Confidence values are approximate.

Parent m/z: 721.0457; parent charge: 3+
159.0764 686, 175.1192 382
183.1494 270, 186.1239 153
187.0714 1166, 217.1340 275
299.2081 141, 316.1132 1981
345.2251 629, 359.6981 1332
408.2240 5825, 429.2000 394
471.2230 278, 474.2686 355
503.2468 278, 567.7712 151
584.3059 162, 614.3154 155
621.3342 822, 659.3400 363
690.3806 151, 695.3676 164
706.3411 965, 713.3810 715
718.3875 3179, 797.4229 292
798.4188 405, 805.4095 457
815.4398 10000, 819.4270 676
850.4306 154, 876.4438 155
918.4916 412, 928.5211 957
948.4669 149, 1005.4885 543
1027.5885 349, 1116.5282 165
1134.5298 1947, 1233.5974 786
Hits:
- DAEIGKVYEEVLPPFEIGR [99%]
Modified residues: none
Formula: C99H153N23O31
Matched intensity: 90%
Backbone bonds with an ion: 15 of 18
Source protein: Transcription termination/antitermination protein NusA (nusA, A0A0H3C3M7)
Organism: Caulobacter vibrioides
Stretches of unproven order: D1-A2, G5-K6, I17-G18
Interpreted peaks: y1 = 175.1192, y3 = 345.2251, y4 = 474.2686, y5 = 621.3342, y6 = 718.3875, y6^2 = 359.6981, y7 = 815.4398, y7^2 = 408.2240, y8 = 928.5211, y9 = 1027.5885, b2 = 187.0714, b3 = 316.1132, b4 = 429.2000, b6 = 614.3154, b7 = 713.3810, b8 = 876.4438, b9 = 1005.4885, b9^2 = 503.2468, b10 = 1134.5298, b10^2 = 567.7712, b11 = 1233.5974, y7-H2O = 797.4229, y7-NH3 = 798.4188, b7-H2O = 695.3676, b10-H2O = 1116.5282, a2 = 159.0764, int GK = 186.1239, int IGK = 299.2081, int PPFE = 471.2230, int PPFEI = 584.3059

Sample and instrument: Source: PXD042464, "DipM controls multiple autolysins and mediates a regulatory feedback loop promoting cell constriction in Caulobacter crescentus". Sample species: Caulobacter vibrioides. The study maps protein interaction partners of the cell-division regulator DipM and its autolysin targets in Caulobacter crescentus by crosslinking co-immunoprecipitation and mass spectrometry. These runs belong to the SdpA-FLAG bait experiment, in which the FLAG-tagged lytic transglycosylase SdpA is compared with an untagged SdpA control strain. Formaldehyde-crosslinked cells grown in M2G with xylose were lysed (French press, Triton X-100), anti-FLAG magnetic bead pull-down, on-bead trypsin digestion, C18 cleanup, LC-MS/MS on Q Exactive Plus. Recorded for this sample: strain: NA1000 derivative; material: cells; extract: anti-FLAG co-immunoprecipitation after formaldehyde crosslinking. The sample was digested using trypsin. Data were collected with HCD fragmentation on Q Exactive Plus.